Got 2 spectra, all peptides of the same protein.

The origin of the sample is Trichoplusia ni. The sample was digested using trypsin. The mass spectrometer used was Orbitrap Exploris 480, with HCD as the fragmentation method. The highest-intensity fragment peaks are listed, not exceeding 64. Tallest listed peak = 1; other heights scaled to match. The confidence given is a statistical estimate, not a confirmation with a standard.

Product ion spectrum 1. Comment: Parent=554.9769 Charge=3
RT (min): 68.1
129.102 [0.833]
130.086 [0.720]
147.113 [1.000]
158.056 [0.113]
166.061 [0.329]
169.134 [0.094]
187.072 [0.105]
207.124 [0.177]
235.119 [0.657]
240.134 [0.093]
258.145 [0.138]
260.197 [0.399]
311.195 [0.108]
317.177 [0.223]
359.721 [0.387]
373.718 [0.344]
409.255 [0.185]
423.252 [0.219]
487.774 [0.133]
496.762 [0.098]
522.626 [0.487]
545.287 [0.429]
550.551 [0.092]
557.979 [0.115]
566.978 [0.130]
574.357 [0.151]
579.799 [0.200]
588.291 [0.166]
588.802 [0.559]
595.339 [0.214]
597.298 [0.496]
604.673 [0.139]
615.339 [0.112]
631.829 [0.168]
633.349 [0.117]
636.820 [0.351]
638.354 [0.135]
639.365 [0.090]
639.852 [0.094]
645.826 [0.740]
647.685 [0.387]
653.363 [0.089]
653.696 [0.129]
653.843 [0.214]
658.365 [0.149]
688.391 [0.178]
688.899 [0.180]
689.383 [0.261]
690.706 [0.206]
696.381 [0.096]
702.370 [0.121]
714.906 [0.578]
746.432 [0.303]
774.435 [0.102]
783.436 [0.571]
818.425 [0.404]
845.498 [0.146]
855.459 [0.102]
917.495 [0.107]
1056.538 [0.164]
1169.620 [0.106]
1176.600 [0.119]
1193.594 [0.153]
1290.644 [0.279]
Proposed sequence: PHIRELVEDSNLLK, confident
What each peak is:
147.113	y1
260.197	y2
574.357	y5
689.383	y6
818.425	y7
917.495	y8
658.365	y11++
714.906	y12++
783.436	y13++
522.626	y13+++
235.119	b2
633.349	b5
317.177	b5++
746.432	b6
373.718	b6++
845.498	b7
423.252	b7++
487.774	b8++
545.287	b9++
1176.600	b10
588.802	b10++
1290.644	b11
645.826	b11++
702.370	b12++
129.102	y1-H2O
130.086	y1-NH3
774.435	y13-H2O++
615.339	b5-H2O
579.799	b10-H2O++
636.820	b11-H2O++
207.124	a2

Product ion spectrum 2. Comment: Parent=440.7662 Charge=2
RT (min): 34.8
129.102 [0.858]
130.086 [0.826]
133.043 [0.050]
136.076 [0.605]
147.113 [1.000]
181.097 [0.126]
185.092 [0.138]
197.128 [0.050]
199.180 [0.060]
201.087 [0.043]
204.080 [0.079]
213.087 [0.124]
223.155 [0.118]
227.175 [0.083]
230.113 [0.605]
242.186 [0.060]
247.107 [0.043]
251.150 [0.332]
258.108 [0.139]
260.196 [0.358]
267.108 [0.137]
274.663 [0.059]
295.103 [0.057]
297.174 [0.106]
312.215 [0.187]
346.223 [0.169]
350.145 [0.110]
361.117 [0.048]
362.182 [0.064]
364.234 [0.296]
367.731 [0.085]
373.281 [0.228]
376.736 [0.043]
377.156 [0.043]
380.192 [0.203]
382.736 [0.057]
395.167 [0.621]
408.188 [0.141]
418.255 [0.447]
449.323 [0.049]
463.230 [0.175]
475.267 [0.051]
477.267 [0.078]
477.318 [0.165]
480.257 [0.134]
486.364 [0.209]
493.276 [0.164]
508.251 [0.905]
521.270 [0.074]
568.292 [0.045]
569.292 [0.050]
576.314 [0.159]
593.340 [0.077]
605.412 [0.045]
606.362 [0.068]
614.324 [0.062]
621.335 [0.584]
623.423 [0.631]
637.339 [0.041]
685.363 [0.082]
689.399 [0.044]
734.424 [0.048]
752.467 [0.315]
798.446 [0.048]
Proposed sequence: (+57.02)-AEHLIIK, probable
What each peak is:
147.113	y1
260.196	y2
373.281	y3
486.364	y4
623.423	y5
312.215	y5++
752.467	y6
376.736	y6++
258.108	b2
395.167	b3
508.251	b4
621.335	b5
734.424	b6
129.102	y1-H2O
130.086	y1-NH3
242.186	y2-H2O
367.731	y6-H2O++
377.156	b3-H2O
230.113	a2
480.257	a4
593.340	a5
199.180	LI-CO internal
223.155	HL-CO internal
227.175	LI internal
251.150	HL internal
267.108	EH internal
362.182	EHL-H2O internal
364.234	HLI internal
380.192	EHL internal
477.318	HLII internal
493.276	EHLI internal

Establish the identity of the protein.
Proteasome activator complex subunit 3 isoform X1 (LOC113498463, A0A7E5W0X8).

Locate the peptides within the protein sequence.
AEHLIIK (25-31), PHIRELVEDSNLLK (121-134).

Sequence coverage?
21 of 251 residues, which is 8%.